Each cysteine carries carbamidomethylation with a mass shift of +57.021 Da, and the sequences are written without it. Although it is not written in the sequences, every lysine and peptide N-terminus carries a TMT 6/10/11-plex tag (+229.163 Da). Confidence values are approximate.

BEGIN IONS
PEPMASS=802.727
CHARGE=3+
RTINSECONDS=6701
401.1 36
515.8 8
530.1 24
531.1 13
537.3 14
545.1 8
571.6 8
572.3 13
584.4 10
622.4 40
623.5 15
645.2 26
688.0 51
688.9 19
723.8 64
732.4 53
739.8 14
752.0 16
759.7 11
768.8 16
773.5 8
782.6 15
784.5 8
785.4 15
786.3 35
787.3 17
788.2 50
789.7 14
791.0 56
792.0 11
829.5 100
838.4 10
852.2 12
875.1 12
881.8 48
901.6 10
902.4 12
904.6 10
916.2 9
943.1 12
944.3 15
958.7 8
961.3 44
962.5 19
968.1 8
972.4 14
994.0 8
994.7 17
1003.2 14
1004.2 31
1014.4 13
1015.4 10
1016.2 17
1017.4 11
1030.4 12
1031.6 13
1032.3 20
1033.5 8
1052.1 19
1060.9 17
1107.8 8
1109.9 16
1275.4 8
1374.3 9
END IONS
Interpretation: ADPAFGLESSGIAGTASDEPER - very strong, 99%
Elemental formula: C99[13C]4H161N26[15N]O39; Monoisotopic mass: 2405.1550 Da; Intensity explained: 48%; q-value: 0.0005; Protein match: SWI/SNF complex subunit SMARCC2 (Smarcc2, Q6PDG5); Residues: 729-750; Observed mass: 2405.159 Da; Order not shown by the fragments: A1-A4, F5-G6, S9-I12, T15-A16, E21-R22
Peak annotations: b13(2+) (723.8); y6 (732.4); b12(2+) (688.0); b6 (788.2); b17(2+) (881.8); y9 (961.3); b11-18(2+) (622.4); y3 (401.1); y5 (645.2); y4 (530.1); y10 (1032.3); b20(2+) (1052.1); y9 iso1 (962.5); b14(2+) (752.0); y9-17 (944.3); b19(2+) (1003.2); y10-18 (1014.4); b8 (1030.4); y10-18 iso1 (1015.4); y17(2+) or b16(2+) (838.4); b4 (584.4); b7 (901.6); y10 iso1 (1033.5); b8(2+) (515.8)

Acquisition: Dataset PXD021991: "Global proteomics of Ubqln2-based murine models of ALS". The study's record names Homo sapiens and Mus musculus. Conditions of this sample: material: hippocampus; tmt channels: Ubqln2 knockout and wild type littermates mixed; method: TMT10-plex SPS-MS3, Orbitrap Fusion; fraction: 8. The proteins were cleaved with trypsin. Fragmentation used: CID. Low-resolution MS/MS; allow 0.5 m/z on fragment masses.